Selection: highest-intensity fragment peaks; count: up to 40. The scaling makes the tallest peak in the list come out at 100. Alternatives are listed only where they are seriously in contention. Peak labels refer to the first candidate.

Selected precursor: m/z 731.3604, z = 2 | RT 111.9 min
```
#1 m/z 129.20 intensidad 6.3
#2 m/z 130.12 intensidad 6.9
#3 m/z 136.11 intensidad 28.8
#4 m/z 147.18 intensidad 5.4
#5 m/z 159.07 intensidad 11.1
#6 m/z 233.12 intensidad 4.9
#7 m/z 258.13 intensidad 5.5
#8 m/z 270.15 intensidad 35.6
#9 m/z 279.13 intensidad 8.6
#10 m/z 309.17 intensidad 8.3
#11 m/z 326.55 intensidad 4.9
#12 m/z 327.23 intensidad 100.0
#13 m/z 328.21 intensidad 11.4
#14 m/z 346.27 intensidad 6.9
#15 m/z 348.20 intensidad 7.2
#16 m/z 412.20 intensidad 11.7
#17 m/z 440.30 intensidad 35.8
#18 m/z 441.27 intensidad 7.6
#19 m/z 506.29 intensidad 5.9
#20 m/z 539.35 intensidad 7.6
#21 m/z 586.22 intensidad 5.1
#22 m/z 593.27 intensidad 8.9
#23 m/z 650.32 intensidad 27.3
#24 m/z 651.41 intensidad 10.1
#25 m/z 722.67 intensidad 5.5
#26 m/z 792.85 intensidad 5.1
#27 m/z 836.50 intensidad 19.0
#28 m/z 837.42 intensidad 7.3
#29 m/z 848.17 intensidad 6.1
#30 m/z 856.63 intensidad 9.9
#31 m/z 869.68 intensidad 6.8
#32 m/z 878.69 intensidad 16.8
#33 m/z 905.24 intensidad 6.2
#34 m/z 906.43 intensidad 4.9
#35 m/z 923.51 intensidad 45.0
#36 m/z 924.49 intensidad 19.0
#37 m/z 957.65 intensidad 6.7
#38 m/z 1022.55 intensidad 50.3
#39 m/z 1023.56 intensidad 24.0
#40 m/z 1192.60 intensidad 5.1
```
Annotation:
* 147.18 = y1 +K
* 346.27 = y3 +AQ
* 506.29 = y5 +GC
* 593.27 = y6 +S
* 650.32 = y7 +G
* 836.50 = y8 +W
* 923.51 = y9 +S
* 1022.55 = y10 +V
* 1192.60 = y12 +GI
* 270.15 = b2 +[+27.9949]-LQ
* 327.23 = b3 +G
* 440.30 = b4 +I
* 539.35 = b5 +V
* 869.68 = b8 +SWG
* 129.20 = y1-H2O
* 130.12 = y1-NH3
* 258.13 = y2-NH3
* 309.17 = b3-H2O
* 412.20 = a4
* 159.07 = immonium W
* 441.27 = b4 isotope
* 651.41 = y7 isotope
* 837.42 = y8 isotope
* 924.49 = y9 isotope
* 1023.56 = y10 isotope
Likeliest peptide: [+27.9949]-LQGIVSWGSGCAQK
Certainty: 40%
Other contenders: something else 60%

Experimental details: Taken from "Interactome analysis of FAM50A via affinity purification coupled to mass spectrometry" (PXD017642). Taxon: Homo sapiens. Cleaved with trypsin. Instrument: Orbitrap Fusion; fragmentation: HCD. The fragment scans are low resolution (about ±0.5 m/z).